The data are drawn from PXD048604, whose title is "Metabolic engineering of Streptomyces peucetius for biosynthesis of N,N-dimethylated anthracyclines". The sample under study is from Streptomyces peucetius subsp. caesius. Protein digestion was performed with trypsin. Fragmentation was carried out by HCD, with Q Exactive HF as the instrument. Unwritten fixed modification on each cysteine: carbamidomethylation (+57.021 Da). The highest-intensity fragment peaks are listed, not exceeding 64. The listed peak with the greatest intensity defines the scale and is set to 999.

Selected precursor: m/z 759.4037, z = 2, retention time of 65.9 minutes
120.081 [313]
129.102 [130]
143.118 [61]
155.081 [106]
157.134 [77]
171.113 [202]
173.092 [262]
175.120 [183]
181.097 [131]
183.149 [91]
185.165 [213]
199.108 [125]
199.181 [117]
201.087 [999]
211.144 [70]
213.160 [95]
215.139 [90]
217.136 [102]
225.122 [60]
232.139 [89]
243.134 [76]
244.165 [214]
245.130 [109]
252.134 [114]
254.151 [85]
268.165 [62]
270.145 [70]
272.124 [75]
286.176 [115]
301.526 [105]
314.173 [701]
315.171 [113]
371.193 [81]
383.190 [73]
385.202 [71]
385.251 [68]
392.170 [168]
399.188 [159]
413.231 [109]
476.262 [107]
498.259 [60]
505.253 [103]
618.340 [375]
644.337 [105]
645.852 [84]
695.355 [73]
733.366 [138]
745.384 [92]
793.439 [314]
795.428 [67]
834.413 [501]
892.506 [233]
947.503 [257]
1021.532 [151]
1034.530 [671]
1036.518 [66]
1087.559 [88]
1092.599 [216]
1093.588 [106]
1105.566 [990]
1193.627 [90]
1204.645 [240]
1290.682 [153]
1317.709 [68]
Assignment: AELVASLTDLLCGR, probability 99%
Chemical formula: C64H112N18O22S; Calculated monoisotopic mass: 1516.7919 Da; Bonds covered: 12 of 13; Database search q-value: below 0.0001; Precursor neutral mass: 1516.793 Da
What each peak is:
120.081 [313] [unknown]
129.102 [130] [unknown]
143.118 [61] [int. VA-CO]
155.081 [106] [unknown]
157.134 [77] [unknown]
171.113 [202] [int. VA]
173.092 [262] [a2]
175.120 [183] [y1]
181.097 [131] [unknown]
183.149 [91] [unknown]
185.165 [213] [int. LV-CO]
199.108 [125] [unknown]
199.181 [117] [unknown]
201.087 [999] [b2]
211.144 [70] [unknown]
213.160 [95] [int. LV]
215.139 [90] [int. LT]
217.136 [102] [unknown]
225.122 [60] [int. EL-H2O]
232.139 [89] [y2]
243.134 [76] [int. EL]
244.165 [214] [unknown]
245.130 [109] [unknown]
252.134 [114] [unknown]
254.151 [85] [unknown]
268.165 [62] [unknown]
270.145 [70] [unknown]
272.124 [75] [unknown]
286.176 [115] [a3]
301.526 [105] [unknown]
314.173 [701] [b3]
315.171 [113] [unknown]
371.193 [81] [unknown]
383.190 [73] [unknown]
385.202 [71] [unknown]
385.251 [68] [unknown]
392.170 [168] [y3]
399.188 [159] [unknown]
413.231 [109] [unknown]
476.262 [107] [unknown]
498.259 [60] [unknown]
505.253 [103] [y4]
618.340 [375] [y5]
644.337 [105] [unknown]
645.852 [84] [unknown]
695.355 [73] [unknown]
733.366 [138] [y6]
745.384 [92] [unknown]
793.439 [314] [unknown]
795.428 [67] [unknown]
834.413 [501] [y7]
892.506 [233] [unknown]
947.503 [257] [y8]
1021.532 [151] [unknown]
1034.530 [671] [y9]
1036.518 [66] [unknown]
1087.559 [88] [y10-H2O]
1092.599 [216] [unknown]
1093.588 [106] [unknown]
1105.566 [990] [y10]
1193.627 [90] [unknown]
1204.645 [240] [y11]
1290.682 [153] [unknown]
1317.709 [68] [y12]
Likely interfering peptide: LLPTAEVGFLGMIR, 2+, precursor 758.93. Ions: y4 at 476.26, y7 at 793.44, y8 at 892.51, y11 at 1193.63, y12 at 1290.68